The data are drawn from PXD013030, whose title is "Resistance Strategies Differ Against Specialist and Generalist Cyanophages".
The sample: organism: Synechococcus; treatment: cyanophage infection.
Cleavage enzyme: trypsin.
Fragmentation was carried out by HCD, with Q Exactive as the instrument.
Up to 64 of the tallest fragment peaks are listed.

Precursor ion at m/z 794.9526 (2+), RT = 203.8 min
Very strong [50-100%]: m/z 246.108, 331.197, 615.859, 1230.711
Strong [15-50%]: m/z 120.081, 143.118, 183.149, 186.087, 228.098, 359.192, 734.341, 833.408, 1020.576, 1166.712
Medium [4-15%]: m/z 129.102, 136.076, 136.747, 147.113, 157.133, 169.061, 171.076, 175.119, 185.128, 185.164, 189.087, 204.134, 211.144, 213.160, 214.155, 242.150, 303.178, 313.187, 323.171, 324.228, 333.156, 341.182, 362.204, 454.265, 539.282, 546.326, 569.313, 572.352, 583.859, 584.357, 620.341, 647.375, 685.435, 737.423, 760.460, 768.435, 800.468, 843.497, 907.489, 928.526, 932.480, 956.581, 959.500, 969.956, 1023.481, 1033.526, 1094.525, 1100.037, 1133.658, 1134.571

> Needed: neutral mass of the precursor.
1587.891 Da, the result of (m/z minus 1.00728) times 2.

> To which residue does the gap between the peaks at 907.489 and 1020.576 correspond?
Observed 113.087, residue mass 113.084, matched to leucine or isoleucine (L/I).

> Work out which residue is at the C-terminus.
It is lysine (K).

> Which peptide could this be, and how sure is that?
1) TSGIPILM[Oxidation]LTALGGTK (0.99)

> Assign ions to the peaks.
147.113	y1
362.204	y4
546.326	y6
647.375	y7
760.460	y8
907.489	y9
1020.576	y10
1133.658	y11
1230.711	y12
615.859	y12++
189.087	b2
246.108	b3
359.192	b4
129.102	y1-H2O
843.497	y9-CH4SO
956.581	y10-CH4SO
1166.712	y12-CH4SO
583.859	y12-CH4SO++
171.076	b2-H2O
228.098	b3-H2O
341.182	b4-H2O
331.197	a4
157.133	AL-CO internal
183.149	IP-CO internal
185.128	AL internal
211.144	IP internal
242.150	ALG internal
324.228	IPI internal
584.357	y12-CH4SO++ iso1